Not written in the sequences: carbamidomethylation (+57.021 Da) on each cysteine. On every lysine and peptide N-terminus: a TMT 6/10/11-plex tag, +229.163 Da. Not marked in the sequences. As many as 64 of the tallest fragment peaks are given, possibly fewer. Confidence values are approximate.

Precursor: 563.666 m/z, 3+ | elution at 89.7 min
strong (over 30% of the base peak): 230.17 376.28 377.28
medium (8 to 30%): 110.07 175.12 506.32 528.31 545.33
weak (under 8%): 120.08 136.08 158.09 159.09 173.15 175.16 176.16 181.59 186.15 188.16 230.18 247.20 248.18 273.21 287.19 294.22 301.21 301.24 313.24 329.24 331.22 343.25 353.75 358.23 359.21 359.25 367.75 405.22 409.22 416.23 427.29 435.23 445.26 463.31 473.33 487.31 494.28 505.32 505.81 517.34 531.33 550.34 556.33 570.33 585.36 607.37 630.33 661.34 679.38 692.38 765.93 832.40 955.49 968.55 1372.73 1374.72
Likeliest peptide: KFFEESSK
Match confidence: 99%
PTMs: only the fixed ones
Chemical formula: C70[13C]12H128N13[15N]3O21
Theoretical neutral mass: 1687.9754 Da
Matched intensity: 37%
Bond coverage: 6 of 7
Neutral mass: 1687.976 Da
Identified fragments:
376.28 → y1 +K
463.31 → y2 +S
550.34 → y3 +S
679.38 → y4 +E
955.49 → y6 +FE
294.22 → b1^2 +K
367.75 → b2^2 +F
505.81 → b4^2 +FE
570.33 → b5^2 +E
359.25 → y1-NH3
120.08 → imm(F)
230.17 → whole tag

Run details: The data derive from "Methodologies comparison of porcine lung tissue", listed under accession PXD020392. Species of origin: Sus scrofa domesticus. The protease used was trypsin. Fragmentation was carried out by HCD, with Orbitrap Fusion Lumos as the instrument.